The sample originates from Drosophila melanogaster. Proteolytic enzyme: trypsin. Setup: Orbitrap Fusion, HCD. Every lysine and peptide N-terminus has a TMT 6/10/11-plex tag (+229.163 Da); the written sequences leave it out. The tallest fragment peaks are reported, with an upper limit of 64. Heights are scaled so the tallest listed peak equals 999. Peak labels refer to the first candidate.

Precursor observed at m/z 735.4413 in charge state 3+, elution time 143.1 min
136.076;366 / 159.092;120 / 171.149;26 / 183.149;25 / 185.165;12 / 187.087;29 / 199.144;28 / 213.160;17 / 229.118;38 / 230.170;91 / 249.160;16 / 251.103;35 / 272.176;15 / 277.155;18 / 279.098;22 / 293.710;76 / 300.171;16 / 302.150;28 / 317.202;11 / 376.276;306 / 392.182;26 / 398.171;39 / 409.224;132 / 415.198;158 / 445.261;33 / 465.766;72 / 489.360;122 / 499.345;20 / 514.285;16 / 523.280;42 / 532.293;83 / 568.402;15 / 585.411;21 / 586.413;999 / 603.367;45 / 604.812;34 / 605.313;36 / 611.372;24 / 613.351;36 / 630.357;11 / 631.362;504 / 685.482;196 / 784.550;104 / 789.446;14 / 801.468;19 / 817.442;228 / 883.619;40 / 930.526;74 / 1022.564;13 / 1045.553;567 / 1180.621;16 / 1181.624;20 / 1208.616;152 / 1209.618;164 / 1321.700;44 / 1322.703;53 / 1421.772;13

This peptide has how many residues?
Length: 15 residues.

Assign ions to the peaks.
* 376.276 = y1
* 489.360 = y2
* 586.413 = y3
* 293.710 = y3++
* 685.482 = y4
* 784.550 = y5
* 883.619 = y6
* 317.202 = b1
* 445.261 = b2
* 532.293 = b3
* 631.362 = b4
* 817.442 = b5
* 930.526 = b6
* 1045.553 = b7
* 1208.616 = b8
* 1321.700 = b9
* 568.402 = y3-H2O
* 514.285 = b3-H2O
* 613.351 = b4-H2O
* 603.367 = a4
* 789.446 = a5
* 1180.621 = a8
* 171.149 = internal-VV-CO
* 185.165 = internal-LV-CO
* 199.144 = internal-VV
* 213.160 = internal-LV
* 229.118 = internal-LD
* 249.160 = internal-YL-CO
* 251.103 = internal-DY-CO
* 272.176 = internal-WL-CO
* 277.155 = internal-YL
* 279.098 = internal-DY
* 300.171 = internal-WL
* 392.182 = internal-LDY
* 415.198 = internal-WLD
* 136.076 = Imm-Y
* 159.092 = Imm-W
* 230.170 = tag ion
* 1181.624 = a8 M+1
* 1209.618 = b8 M+1
* 1322.703 = b9 M+1

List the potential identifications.
SQSVWLDYLVVVPLK (confidence 0.99)

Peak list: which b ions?
b1, b2, b3, b4, b5, b6, b7, b8 and b9.

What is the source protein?
Laminin subunit alpha (LanA, Q00174), residues 1306 to 1320 (not unique: other genes encoding it, 1).